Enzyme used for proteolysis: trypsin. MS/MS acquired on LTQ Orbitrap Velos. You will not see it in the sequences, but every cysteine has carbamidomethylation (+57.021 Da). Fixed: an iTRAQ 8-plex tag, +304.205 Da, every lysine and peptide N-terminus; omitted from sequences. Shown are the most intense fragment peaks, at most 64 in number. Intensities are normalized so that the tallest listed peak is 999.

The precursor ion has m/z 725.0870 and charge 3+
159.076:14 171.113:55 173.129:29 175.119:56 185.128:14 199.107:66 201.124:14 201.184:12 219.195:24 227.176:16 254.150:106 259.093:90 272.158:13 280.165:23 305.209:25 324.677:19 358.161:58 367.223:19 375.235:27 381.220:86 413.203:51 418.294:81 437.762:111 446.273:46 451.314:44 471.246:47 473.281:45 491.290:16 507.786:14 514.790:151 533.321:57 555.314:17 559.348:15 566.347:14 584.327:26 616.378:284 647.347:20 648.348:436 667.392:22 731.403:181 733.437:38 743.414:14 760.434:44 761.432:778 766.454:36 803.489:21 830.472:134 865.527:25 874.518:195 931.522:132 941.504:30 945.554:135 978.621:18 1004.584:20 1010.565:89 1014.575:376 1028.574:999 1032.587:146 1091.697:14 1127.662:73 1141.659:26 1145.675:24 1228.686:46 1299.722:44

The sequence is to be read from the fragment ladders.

Precursor (3+) at m/z 725.0870: neutral mass 2172.239 Da.

Start at 19.018 (water plus a proton) and follow the y series from the C-terminus:
y1 175.119: +156.101 = R
y3 375.235: +200.116 = possibly L/I + S, or T + V (order not shown)
y4 446.273: +71.038 = A
y5 559.348: +113.075 = L/I
y6 616.378: +57.030 = G
y7 731.403: +115.025 = D
y8 830.472: +99.069 = V
y9 931.522: +101.050 = T
y10 1028.574: +97.052 = P
y11 1141.659: +113.085 = L/I
y12 1228.686: +87.027 = S
y13 1299.722: +71.036 = A
The last y ion falls 873.52 short of MH+, which corresponds to a stretch of undetermined residues

In the b series, reading runs from the N-terminus and begins at a proton (1.007):
b1 418.294: +417.287 = L/I with the terminal +304.21
b2 533.321: +115.027 = D
b3 648.348: +115.027 = D
b4 761.432: +113.084 = L/I
b5 874.518: +113.086 = L/I
b6 945.554: +71.036 = A
b7 1032.587: +87.033 = S
b8 1145.675: +113.088 = L/I

What the steps support is LDDLLASLPTVDGLA[200.116]R; they leave the rest open. L is written for L/I.

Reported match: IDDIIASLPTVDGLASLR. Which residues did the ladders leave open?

200.116 = SL (calculated 200.116)
Peptide mass: 2172.231 Da (calculated).

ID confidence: secure
Assignments: 159.076 = internal AS, 171.113 = internal GL, 173.129 = internal SL-28, 175.119 = y1, 185.128 = internal IA, 199.107 = internal PT, 201.124 = internal SL, 227.176 = internal II, 254.150 = internal IAS-18, 272.158 = internal IAS, 375.235 = y3, 413.203 = internal PTVD, 418.294 = b1, 446.273 = y4, 514.790 = y10(2+), 533.321 = b2, 559.348 = y5, 616.378 = y6, 648.348 = b3, 731.403 = y7, 733.437 = a4, 743.414 = b4-18, 761.432 = b4, 830.472 = y8, 874.518 = b5, 931.522 = y9, 945.554 = b6, 1010.565 = y10-18, 1014.575 = b7-18, 1028.574 = y10, 1032.587 = b7, 1127.662 = b8-18, 1141.659 = y11, 1145.675 = b8, 1228.686 = y12, 1299.722 = y13